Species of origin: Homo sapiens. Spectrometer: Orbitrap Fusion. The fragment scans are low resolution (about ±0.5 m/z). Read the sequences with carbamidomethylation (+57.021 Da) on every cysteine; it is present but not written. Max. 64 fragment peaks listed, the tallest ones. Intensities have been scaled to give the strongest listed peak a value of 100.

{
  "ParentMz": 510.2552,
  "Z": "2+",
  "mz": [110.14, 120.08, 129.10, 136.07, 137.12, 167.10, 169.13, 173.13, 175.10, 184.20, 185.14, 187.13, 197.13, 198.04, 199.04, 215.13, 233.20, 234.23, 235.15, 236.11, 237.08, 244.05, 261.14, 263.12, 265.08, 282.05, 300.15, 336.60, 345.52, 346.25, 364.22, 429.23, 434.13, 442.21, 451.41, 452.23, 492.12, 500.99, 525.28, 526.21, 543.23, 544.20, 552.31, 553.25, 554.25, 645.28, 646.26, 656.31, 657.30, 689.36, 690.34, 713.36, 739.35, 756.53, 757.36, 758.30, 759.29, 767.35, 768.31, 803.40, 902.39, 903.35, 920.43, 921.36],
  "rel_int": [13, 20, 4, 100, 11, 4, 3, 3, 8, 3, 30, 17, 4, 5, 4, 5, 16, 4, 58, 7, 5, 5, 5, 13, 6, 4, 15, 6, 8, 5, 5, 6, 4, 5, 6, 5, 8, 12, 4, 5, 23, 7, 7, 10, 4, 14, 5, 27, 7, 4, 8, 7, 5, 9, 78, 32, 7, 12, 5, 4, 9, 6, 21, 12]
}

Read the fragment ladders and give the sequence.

The precursor appears at m/z 510.2552 with charge 2+; its neutral mass is 1018.496 Da.

y ladder as read from the C-terminus, with water plus a proton (19.018) as the base:
y? 185.14: +166.12 = an unread stretch
y? 300.15: +115.01 = D
y? 429.23: +129.08 = E
y? 543.23: +114.00 = N
y? 656.31: +113.08 = L/I
y? 757.36: +101.05 = T
y? 920.43: +163.07 = Y
Intact peptide (MH+) less the final y ion: 99.07 = V

b series from the N-terminal end, starting value H+ (1.007):
b2 263.12: +262.11 = a gap that could be D + F, or D + M(+15.99), or M + M, or V + Y
b3 364.22: +101.10 = T

So far the sequence reads VYTLNED[166.12 Da], with masses in place of the unread parts. Read L as L or I.

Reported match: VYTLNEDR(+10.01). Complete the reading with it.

166.12: R(+10.01), 166.109 by calculation
Total: 1018.496 Da calculated, 1018.496 Da from the precursor.

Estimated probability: 99%
What each peak is: 185.14: y_1; 300.15: y_2; 429.23: y_3; 543.23: y_4; 656.31: y_5; 757.36: y_6; 920.43: y_7; 263.12: b_2; 364.22: b_3; 167.10: y_1-H2O; 282.05: y_2-H2O; 525.28: y_4-H2O; 526.21: y_4-NH3; 739.35: y_6-H2O; 902.39: y_7-H2O; 346.25: b_3-H2O; 235.15: a_2; 136.07: imm(Y); 544.20: y_4 isotope; 657.30: y_5 isotope; 758.30: y_6 isotope; 921.36: y_7 isotope